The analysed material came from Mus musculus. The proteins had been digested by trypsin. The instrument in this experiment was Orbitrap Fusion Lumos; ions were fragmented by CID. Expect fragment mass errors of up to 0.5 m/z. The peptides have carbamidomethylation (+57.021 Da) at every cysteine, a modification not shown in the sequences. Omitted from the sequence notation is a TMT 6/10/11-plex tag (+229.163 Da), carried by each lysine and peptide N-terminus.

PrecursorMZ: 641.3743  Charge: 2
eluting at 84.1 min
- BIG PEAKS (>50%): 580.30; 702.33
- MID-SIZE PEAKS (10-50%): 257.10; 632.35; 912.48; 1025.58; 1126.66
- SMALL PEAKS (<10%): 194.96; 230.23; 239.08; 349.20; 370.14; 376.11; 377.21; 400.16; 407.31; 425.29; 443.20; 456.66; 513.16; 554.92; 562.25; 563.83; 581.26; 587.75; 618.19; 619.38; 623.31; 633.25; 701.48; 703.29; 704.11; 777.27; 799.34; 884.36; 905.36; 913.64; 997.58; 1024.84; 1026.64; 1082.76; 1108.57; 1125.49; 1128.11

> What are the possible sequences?
FPLDPLITH (near certain)

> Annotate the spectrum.
y2 +TH	257.10
y3 +I	370.14
y5 +PL	580.30
y8 +PLD	905.36
b1 +F	377.21
b4 +PLD	702.33
b6 +PL	912.48
b7 +I	1025.58
b8 +T	1126.66
y2-H2O	239.08
y5-H2O	562.25
b8-H2O	1108.57
a1	349.20
a7	997.58
p-H2O 2+	632.35
y5 isotope	581.26
b4 isotope	703.29
b6 isotope	913.64
b7 isotope	1026.64

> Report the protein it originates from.
Alcohol dehydrogenase 1 (Adh1, P00329), residues 341 to 349.

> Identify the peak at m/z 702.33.
Identity of m/z 702.33: b4 - the first 4 residues (FPLD), charge 1+.

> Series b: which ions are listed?
b1, b4, b6, b7 and b8.